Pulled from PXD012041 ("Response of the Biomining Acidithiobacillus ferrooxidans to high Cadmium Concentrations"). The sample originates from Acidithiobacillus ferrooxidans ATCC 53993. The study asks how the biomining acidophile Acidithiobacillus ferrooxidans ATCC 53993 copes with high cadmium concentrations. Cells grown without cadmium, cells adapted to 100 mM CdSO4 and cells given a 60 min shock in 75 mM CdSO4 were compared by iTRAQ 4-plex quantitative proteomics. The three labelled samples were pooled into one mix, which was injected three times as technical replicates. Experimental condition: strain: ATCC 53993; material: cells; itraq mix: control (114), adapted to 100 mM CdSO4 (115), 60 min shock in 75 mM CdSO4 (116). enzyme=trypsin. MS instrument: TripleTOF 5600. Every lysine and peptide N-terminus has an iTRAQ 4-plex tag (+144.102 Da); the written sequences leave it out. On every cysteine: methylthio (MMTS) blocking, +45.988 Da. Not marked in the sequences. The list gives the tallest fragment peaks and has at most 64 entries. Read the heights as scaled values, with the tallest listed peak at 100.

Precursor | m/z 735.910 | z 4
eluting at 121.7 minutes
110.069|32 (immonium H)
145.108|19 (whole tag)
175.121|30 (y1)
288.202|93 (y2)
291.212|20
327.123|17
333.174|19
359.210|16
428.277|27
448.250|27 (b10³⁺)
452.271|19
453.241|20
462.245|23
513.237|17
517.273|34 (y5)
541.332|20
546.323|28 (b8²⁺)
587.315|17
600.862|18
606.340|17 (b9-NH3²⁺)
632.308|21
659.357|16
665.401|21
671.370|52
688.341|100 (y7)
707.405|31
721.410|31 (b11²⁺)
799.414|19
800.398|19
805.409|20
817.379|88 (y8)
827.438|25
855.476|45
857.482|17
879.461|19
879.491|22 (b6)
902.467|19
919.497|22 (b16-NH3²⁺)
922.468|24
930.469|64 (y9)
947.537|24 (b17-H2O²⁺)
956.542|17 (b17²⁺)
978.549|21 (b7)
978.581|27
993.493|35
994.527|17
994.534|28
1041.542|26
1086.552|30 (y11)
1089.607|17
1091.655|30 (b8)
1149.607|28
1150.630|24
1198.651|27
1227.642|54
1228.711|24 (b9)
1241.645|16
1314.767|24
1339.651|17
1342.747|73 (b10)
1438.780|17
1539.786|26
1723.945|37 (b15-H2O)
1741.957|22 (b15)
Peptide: FGSGNKVLHNVVGGSIGVLEGNGGDLR
Assignment confidence: 99%
Monoisotopic mass: 2939.5821 Da; Intensity explained: 48%; Bonds covered: 15 of 26; Protein: Probable inorganic carbon transporter subunit DabA (dabA, B5ERS0); Protein's organism: Acidithiobacillus ferrooxidans; Neutral mass: 2939.611 Da